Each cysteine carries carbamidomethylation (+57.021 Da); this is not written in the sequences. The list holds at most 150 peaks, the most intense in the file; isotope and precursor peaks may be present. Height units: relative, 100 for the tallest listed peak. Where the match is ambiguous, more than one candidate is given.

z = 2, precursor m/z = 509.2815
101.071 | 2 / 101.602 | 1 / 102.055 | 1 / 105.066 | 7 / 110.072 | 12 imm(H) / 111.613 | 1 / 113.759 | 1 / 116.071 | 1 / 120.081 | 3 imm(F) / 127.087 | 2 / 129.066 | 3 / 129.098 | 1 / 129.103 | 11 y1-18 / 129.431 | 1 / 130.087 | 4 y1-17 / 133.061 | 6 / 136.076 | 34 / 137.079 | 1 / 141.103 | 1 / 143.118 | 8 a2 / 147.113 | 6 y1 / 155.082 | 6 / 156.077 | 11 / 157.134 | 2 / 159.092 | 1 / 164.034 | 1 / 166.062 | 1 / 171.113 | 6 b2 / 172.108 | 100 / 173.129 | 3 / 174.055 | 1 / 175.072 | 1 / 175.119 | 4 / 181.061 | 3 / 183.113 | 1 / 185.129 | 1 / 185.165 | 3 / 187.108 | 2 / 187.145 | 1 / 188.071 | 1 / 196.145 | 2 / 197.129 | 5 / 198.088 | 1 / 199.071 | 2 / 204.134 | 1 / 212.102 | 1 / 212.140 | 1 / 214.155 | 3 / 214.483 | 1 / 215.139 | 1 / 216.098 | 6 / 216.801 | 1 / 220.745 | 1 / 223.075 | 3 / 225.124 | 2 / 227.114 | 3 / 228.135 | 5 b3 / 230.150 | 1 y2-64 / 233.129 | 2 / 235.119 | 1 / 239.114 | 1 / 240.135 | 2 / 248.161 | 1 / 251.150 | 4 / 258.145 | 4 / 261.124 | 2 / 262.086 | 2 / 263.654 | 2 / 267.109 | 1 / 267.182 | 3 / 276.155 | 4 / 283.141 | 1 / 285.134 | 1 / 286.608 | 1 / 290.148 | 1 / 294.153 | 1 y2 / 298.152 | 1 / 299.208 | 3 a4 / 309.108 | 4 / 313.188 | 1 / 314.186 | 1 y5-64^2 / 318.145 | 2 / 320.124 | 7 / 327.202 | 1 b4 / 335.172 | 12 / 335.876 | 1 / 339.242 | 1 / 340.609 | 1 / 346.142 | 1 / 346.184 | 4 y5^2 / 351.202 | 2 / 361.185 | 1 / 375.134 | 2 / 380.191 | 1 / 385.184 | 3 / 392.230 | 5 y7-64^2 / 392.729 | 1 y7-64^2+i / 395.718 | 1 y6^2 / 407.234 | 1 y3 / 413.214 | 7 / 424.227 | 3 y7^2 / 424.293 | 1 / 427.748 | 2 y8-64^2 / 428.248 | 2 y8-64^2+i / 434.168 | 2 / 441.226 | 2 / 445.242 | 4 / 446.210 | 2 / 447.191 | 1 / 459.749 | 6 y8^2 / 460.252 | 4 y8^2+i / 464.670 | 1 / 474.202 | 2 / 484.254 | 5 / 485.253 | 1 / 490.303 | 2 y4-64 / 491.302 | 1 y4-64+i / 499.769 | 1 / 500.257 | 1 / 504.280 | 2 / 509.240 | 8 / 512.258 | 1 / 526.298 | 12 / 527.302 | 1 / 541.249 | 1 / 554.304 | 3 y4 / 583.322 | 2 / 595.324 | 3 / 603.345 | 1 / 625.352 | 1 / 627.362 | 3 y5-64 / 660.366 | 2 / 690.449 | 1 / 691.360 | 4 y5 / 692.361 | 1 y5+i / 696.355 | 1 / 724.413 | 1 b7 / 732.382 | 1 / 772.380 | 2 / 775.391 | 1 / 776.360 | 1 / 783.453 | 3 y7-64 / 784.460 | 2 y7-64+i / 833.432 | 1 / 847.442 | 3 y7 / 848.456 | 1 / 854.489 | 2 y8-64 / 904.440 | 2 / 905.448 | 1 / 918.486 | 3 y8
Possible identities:
#1 VAGVHFLM[+15.9949]K (99%)
PTMs: oxidation on M8 | Formula: C47H76N12O11S | Calculated mass: 1016.5477 Da | Precursor error: +0.7 ppm | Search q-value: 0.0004 | Residues the ladder does not order: none

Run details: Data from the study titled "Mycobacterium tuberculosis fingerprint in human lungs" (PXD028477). Organisms in this study: Homo sapiens and Mycobacterium tuberculosis H37Rv. Sample details: material: exhaled breath condensate; extract: total protein, trypsin digest. Digestion of the proteins employed trypsin. The experiment used Q Exactive HF-X as its mass spectrometer.